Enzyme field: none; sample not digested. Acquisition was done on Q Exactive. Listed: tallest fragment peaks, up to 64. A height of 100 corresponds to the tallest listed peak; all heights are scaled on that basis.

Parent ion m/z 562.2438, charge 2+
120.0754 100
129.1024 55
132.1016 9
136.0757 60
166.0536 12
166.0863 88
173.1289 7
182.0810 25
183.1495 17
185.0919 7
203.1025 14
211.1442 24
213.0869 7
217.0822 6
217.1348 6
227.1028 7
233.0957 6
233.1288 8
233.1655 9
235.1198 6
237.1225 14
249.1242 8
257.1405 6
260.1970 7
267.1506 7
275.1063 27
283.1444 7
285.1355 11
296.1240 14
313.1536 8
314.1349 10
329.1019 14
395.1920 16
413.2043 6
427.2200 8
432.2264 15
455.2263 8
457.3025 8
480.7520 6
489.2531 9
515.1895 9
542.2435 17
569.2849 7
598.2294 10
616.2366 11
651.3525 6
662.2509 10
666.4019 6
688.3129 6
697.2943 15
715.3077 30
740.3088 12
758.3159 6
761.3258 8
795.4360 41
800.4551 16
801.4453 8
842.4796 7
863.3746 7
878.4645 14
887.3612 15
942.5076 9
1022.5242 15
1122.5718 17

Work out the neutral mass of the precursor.
In daltons, 1122.473, from (m/z − 1.00728) × 2.

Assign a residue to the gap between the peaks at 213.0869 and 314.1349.
The gap comes to 101.0480. The residue that fits is threonine (T), residue mass 101.0477.

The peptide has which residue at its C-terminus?
Residue: phenylalanine (F).

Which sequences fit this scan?
1) DPTVESEEAF (0.99)

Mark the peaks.
166.0863  y1
185.0919  a2
213.0869  b2
237.1225  y2
296.1240  b3-H2O
314.1349  b3
395.1920  b4-H2O
413.2043  b4
427.2200  int PTVE
542.2435  b5
740.3088  b7-H2O
758.3159  b7
887.3612  b8

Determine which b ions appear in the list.
b2, b3, b4, b5, b7 and b8.